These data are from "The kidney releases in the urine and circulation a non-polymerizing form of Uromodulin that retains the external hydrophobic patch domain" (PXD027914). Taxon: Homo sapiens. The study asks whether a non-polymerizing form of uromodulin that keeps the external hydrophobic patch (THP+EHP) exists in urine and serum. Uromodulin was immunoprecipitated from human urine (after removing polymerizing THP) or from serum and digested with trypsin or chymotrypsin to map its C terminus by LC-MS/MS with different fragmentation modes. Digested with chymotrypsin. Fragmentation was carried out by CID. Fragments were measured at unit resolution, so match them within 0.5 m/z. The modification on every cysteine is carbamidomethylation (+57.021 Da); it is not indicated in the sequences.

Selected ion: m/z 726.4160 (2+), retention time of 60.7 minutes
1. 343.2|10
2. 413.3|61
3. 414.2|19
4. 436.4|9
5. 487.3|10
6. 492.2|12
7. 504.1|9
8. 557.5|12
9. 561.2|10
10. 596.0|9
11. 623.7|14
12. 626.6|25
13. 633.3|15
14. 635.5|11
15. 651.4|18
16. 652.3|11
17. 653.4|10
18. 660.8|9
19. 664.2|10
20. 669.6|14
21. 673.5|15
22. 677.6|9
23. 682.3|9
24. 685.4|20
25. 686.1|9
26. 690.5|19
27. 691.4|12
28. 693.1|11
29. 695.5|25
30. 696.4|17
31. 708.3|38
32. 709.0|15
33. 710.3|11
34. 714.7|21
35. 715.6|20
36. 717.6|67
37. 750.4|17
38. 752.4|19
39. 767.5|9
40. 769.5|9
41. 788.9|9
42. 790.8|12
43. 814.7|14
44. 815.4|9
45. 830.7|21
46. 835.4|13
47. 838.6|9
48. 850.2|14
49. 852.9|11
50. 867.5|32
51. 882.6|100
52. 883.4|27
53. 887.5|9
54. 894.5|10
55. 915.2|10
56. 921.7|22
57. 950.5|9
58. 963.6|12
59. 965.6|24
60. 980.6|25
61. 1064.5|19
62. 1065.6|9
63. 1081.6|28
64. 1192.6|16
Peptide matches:
- ISGLTIDGHAVGAKL (confidence 0.99)
Precursor mass error: +2.1 ppm; Matched intensity: 28%; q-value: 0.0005; Protein: IgGFc-binding protein (FCGBP, Q9Y6R7); Position in protein: 367-381; Precursor neutral mass: 1450.817 Da; Peptide ends: one end was not made by the enzyme; Order not shown by the fragments: I1-S2, G3-L4, G12-A13, K14-L15
Labelled peaks:
y(5)	487.3
y(7)	695.5
y(8)	752.4
y(9)	867.5
y(10)	980.6
y(11)	1081.6
y(13)++	626.6
b(9)	894.5
b(10)	965.6
b(11)	1064.5
b(13)	1192.6
a(4)	343.2
parent-H2O++	717.6
b(11) iso1	1065.6